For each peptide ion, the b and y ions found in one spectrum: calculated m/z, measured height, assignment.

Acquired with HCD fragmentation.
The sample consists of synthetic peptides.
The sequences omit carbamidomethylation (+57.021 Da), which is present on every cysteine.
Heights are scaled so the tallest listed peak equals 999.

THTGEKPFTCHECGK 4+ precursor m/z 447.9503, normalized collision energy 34
BEGIN PEAKS
147.113/290 y1
204.134/210 y2
239.114/999 b2
315.637/90 y5²⁺
340.162/170 b3
364.165/400 y3
379.160/310 y9³⁺
395.652/120 y6²⁺
397.183/130 b4
446.176/210 y7²⁺
493.208/320 y4
500.248/30 b9²⁺
517.562/160 y13³⁺
519.710/430 y8²⁺
526.226/200 b5
563.249/60 y14³⁺
568.237/659 y9²⁺
630.266/320 y5
632.284/110 y10²⁺
654.321/80 b6
790.297/200 y6
891.345/300 y7
1038.413/150 y8
1135.466/90 y9
END PEAKS

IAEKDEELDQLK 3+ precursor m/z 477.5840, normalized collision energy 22
BEGIN PEAKS
147.113/10 y1
185.128/100 b2
308.687/20 y5²⁺
388.255/20 y3
408.193/30 b7²⁺
464.735/10 b8²⁺
503.282/70 y4
559.290/50 y9²⁺
616.366/60 y5
623.812/450 y10²⁺
659.330/999 y11²⁺
745.409/10 y6
815.378/40 b7
989.479/20 y8
END PEAKS

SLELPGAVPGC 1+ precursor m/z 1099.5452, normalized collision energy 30
BEGIN PEAKS
179.048/80 y1
201.123/140 b2
236.070/70 y2
330.166/330 b3
333.123/999 y3
432.191/110 y4
443.250/130 b4
657.302/330 y7
668.361/190 b7
767.430/310 b8
END PEAKS

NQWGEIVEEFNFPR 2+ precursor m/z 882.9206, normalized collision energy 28
BEGIN PEAKS
175.119/40 y1
243.109/809 b2
272.172/250 y2
419.240/100 y3
429.188/330 b3
486.210/120 b4
533.283/100 y4
615.252/160 b5
680.352/200 y5
728.336/90 b6
761.870/90 y12²⁺
809.394/270 y6
825.899/10 y13²⁺
827.405/40 b7
938.437/649 y7
1037.505/909 y8
1085.490/10 b9
1150.589/529 y9
1279.632/230 y10
1336.653/999 y11
1493.670/20 b12
1522.733/709 y12
END PEAKS

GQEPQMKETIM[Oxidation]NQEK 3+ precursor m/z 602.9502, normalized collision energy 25
BEGIN PEAKS
147.113/10 y1
186.087/280 b2
315.130/140 b3
389.692/10 y6²⁺
515.237/10 b9²⁺
518.257/30 y4
568.784/30 y9²⁺
634.305/20 y10²⁺
665.292/90 y5
698.334/30 y11²⁺
746.860/999 y12²⁺
778.376/30 y6
811.382/420 y13²⁺
879.424/20 y7
1008.467/20 y8
1029.467/10 b9
1267.602/10 y10
END PEAKS

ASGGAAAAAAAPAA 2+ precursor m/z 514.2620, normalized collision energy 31
BEGIN PEAKS
159.076/40 b2
161.092/50 y2
258.145/999 y3
273.119/40 b4
329.182/70 y4
344.156/50 b5
415.194/90 b6
471.256/40 y6
486.231/100 b7
557.268/120 b8
628.305/210 b9
699.342/200 b10
770.379/120 b11
END PEAKS

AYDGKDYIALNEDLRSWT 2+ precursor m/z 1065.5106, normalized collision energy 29
BEGIN PEAKS
235.108/70 b2
535.251/60 b5
549.278/90 y4
650.278/220 b6
662.362/579 y5
777.389/100 y6
813.341/220 b7
862.436/110 y14²⁺
869.426/110 b15²⁺
890.947/569 y15²⁺
906.432/150 y7
926.425/230 b8
948.460/699 y16²⁺
997.463/160 b9
1005.981/100 b17²⁺
1020.474/500 y8
1029.992/140 y17²⁺
1110.547/150 b10
1133.559/370 y9
1204.596/999 y10
1317.680/400 y11
1468.659/80 b13
1480.743/330 y12
1595.770/280 y13
END PEAKS

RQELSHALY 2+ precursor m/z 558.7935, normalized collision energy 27
BEGIN PEAKS
182.081/30 y1
295.165/50 y2
376.196/539 b6²⁺
411.714/999 b7²⁺
414.210/10 b3
468.257/400 b8²⁺
503.261/10 y4
527.294/20 b4
614.326/70 b5
751.385/70 b6
822.422/70 b7
END PEAKS